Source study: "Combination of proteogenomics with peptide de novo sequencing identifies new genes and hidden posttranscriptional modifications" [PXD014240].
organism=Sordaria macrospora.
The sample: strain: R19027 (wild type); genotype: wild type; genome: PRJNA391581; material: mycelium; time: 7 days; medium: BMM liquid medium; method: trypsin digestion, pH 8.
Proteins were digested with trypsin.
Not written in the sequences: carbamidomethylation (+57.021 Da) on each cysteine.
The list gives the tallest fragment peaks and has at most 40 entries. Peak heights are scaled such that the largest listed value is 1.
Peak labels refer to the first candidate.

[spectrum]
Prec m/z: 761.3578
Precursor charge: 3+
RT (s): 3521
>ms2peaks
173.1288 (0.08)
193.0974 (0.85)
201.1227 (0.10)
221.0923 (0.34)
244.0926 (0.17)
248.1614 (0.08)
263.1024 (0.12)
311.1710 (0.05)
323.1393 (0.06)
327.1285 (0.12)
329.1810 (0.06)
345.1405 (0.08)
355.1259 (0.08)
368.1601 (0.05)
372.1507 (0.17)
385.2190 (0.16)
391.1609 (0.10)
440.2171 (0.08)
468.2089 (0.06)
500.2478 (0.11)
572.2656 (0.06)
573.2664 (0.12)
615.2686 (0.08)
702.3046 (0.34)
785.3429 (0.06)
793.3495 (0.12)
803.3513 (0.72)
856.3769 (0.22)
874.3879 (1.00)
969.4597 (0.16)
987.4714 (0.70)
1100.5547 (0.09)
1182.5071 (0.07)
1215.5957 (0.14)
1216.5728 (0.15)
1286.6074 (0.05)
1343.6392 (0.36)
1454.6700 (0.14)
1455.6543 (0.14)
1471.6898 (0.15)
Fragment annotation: 173.1288 int. TV-CO, 193.0974 a2, 201.1227 int. TV, 221.0923 b2, 244.0926 int. DQ, 248.1614 y2, 263.1024 int. FD, 311.1710 int. QTV-H2O, 327.1285 int. DQT-H2O, 329.1810 int. QTV, 345.1405 int. DQT, 368.1601 b3, 372.1507 int. QGAD, 385.2190 y3, 391.1609 int. FDQ, 500.2478 y4, 615.2686 y5, 702.3046 y6, 785.3429 y7-H2O, 793.3495 b7-H2O, 803.3513 y7, 856.3769 y8-H2O, 874.3879 y8, 969.4597 y9-H2O, 987.4714 y9, 1100.5547 y10, 1182.5071 b11, 1215.5957 y11, 1286.6074 y12, 1343.6392 y13, 1454.6700 y14-NH3, 1471.6898 y14
Likeliest peptide: GYFDQTVQGADILATSDDHTK [99%]
Mods: none
Molecular formula: C98H148N26O37
Intensity explained: 90%
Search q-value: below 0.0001
Protein match: Dienelactone hydrolase domain-containing protein (SMACR_05023, A0A8S9A2Q1)
Protein's organism: Sordaria macrospora
Precursor neutral mass: 2281.052 Da
Cleavage: one end was not made by the enzyme